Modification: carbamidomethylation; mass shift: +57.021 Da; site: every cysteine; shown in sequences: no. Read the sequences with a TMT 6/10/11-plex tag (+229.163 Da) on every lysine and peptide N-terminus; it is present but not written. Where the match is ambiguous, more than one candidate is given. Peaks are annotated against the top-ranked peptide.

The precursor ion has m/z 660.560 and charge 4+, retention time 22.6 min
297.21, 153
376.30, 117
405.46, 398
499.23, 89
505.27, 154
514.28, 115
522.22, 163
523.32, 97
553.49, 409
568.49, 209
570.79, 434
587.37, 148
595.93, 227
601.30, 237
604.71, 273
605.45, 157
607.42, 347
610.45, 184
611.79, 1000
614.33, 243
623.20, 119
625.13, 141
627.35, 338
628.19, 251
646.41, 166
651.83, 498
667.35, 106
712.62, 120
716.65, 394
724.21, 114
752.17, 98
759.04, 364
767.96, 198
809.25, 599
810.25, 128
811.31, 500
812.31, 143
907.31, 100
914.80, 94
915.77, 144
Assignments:
mz,ion
625.13,y5
809.25,y7
405.46,y7 2+
553.49,y10 2+
716.65,y14 2+
752.17,y15 2+
914.80,y19 2+
627.35,b5
724.21,b6
811.31,b7
767.96,b16 2+
915.77,b19 2+
614.33,y6-H3PO4
667.35,y14-H3PO4 2+
646.41,b13-H2O 2+
759.04,b16-H2O 2+
810.25,y7 iso1
812.31,b7 iso1
Peptide candidates:
  GGAPDPSPGATATPGAPAQPSS[Phospho]PDAR [0.85]
Chemical formula: C105[13C]4H173N31[15N]O42P | Calculated monoisotopic mass: 2638.2227 Da | Explained intensity: 47% | Protein: Zinc finger and BTB domain-containing protein 7A (ZBTB7A, O95365) | Organism: Homo sapiens

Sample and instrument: The sample was obtained from Homo sapiens. Conditions of this sample: strain: HEK293T; material: cells; extract: phosphopeptide enrichment (Fe-NTA); fraction: 4. The digest was prepared with trypsin. These are CID spectra acquired on Orbitrap Fusion Lumos. Low-resolution MS/MS; allow 0.5 m/z on fragment masses.